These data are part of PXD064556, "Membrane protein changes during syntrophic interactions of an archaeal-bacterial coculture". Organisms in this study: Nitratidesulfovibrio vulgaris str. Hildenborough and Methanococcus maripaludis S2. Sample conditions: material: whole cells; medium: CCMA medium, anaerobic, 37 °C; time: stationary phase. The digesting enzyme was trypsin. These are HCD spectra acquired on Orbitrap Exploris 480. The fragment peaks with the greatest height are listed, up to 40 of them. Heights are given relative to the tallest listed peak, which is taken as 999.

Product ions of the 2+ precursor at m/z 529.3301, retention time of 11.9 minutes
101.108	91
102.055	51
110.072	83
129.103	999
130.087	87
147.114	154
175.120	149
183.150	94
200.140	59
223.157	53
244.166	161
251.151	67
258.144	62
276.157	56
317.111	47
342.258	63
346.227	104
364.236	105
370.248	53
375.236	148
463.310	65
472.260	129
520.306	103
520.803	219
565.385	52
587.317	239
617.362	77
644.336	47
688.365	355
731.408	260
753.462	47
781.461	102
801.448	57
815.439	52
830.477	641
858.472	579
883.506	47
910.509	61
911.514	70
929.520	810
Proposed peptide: KVVNTVLER
Reliability: 90%
Formula: C46H84N14O14; Monoisotopic mass: 1056.6291 Da; Bonds covered: 4 of 8; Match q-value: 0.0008; Protein match: Iron-sulfur cluster carrier protein (MMP0704, Q6LZC5); Protein positions: 277-285; Protein's organism: Methanococcus maripaludis; Observed mass: 1056.646 Da
Fragment ions: {"a_1": 101.108, "E immonium": 102.055, "y_1": 175.120, "precursor-NH3 2+": 520.803, "y_5": 617.362, "y_6": 731.408, "y_7": 830.477, "y_8-H2O": 911.514}
Probable second peptide in the scan: KAGITPDSIR (2+), giving b_2 200.140, b_4 370.248, y_3 375.236, y_5 587.317, y_6 688.365, y_7 801.448, y_8 858.472